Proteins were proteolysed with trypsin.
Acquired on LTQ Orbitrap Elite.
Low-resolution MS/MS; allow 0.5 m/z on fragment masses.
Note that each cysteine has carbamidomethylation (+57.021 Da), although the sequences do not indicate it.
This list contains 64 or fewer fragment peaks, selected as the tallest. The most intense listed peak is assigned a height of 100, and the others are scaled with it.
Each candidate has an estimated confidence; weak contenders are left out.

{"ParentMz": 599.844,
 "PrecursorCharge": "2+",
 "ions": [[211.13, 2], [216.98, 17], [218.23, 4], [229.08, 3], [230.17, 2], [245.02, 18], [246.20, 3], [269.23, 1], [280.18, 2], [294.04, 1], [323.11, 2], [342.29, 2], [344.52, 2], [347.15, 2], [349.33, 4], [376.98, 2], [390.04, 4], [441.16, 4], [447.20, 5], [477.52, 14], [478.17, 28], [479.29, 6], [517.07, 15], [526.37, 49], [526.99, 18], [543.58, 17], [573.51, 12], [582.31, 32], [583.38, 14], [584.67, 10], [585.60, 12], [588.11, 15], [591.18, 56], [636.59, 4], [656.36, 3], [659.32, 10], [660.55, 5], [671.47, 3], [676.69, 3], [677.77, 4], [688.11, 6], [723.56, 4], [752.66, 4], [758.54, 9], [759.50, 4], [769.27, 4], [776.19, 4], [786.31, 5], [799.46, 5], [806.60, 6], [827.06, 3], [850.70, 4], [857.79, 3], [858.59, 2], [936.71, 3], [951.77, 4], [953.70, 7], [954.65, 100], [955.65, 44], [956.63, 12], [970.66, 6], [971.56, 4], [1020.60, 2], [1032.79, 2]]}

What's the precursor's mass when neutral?
Subtract 1.00728 from the m/z and multiply the result by 2: 1197.673 Da.

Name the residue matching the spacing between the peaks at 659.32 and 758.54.
Observed 99.22, residue mass 99.07, matched to valine (V).

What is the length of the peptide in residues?
Its length is 10 residues.

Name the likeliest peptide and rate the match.
FPPVVFYTPK(+4)
Reliability: confident

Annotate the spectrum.
216.98 a(2); 245.02 b(2); 342.29 b(3); 349.33 y(3); 441.16 b(4); 478.17 y(8)++; 526.37 y(9)++; 591.18 precursor-H2O++; 659.32 y(5); 758.54 y(6); 759.50 y(6) M+1; 936.71 y(8)-H2O; 954.65 y(8); 955.65 y(8) M+1